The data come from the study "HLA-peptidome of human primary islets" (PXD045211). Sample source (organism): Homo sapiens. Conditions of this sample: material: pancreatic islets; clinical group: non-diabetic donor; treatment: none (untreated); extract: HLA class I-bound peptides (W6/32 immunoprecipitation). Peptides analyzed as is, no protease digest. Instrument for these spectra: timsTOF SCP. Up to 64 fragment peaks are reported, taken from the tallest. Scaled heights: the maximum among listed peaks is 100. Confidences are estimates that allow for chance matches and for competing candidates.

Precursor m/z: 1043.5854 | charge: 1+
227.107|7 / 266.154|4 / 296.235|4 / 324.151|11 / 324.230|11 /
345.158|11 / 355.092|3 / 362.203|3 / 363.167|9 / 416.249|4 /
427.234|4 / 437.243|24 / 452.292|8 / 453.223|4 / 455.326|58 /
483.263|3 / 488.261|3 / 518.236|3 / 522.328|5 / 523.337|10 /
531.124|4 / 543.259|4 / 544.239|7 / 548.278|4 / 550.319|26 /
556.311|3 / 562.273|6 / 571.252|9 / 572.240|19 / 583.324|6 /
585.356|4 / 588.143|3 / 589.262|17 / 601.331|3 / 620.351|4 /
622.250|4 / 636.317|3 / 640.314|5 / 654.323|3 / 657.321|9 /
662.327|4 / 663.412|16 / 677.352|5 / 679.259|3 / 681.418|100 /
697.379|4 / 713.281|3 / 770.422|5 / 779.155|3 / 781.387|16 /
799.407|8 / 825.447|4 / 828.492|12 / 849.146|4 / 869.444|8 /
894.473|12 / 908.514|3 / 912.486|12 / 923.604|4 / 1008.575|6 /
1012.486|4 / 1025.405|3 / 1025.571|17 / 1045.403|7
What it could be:
1) QSFPEPLII (prob. 0.98)
PTMs: none | Formula: C50H78N10O14 | Calculated mass: 1042.5699 Da | Error: +7.9 ppm | Cleavages seen: 5 of 8 | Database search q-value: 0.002 | Protein: Bromodomain adjacent to zinc finger domain protein 1A (BAZ1A, Q9NRL2)
Annotated peaks: 681.418 (y6+), 455.326 (y4+), 550.319 (int(PEPLI)), 437.243 (int(PEPL)), 572.240 (b5-NH3+), 1025.571 (p-H2O+), 589.262 (b5+), 781.387 (b7-H2O+), 663.412 (y6-H2O+), 894.473 (b8-H2O+), 912.486 (b8+), 828.492 (y7+), 324.151 (int(PEP)), 324.230 (int(PLI)), 363.167 (b3+), 571.252 (b5-H2O+), 799.407 (b7+), 227.107 (int(PE))